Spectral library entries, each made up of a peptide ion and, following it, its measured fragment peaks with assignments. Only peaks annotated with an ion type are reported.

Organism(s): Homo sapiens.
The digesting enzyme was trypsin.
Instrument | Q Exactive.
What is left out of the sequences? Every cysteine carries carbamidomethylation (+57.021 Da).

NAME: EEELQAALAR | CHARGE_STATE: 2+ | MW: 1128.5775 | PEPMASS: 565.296
m/z,Intensität,Zuordnung
175.119,389,y1
231.097,199,a2
241.082,634,b2-H2O
246.156,211,y2
259.091,220,b2
359.239,153,y3
370.123,367,b3-H2O
388.134,114,b3
430.277,394,y4
501.314,999,y5
612.344,330,y6-NH3
629.371,964,y6
742.455,528,y7
871.499,314,y8
P(correct): 0.99

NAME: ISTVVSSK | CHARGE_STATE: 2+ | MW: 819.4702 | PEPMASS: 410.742
m/z,Intensität,Zuordnung
129.102,810,y1-H2O
130.085,217,y1-NH3
147.113,463,y1
171.076,47,internal ST-H2O
173.128,776,a2
183.114,128,b2-H2O
189.087,37,internal ST
201.123,553,b2
234.144,340,y2
260.162,34,y5^2
270.144,261,internal STV-H2O
282.180,32,internal TVV-H2O
284.158,44,b3-H2O
288.155,123,internal STV
300.193,37,internal TVV
321.177,871,y3
387.223,53,internal STVV
402.230,41,parent-NH3^2
420.245,684,y4
519.313,366,y5
620.366,603,y6
707.392,999,y7
P(correct): 0.99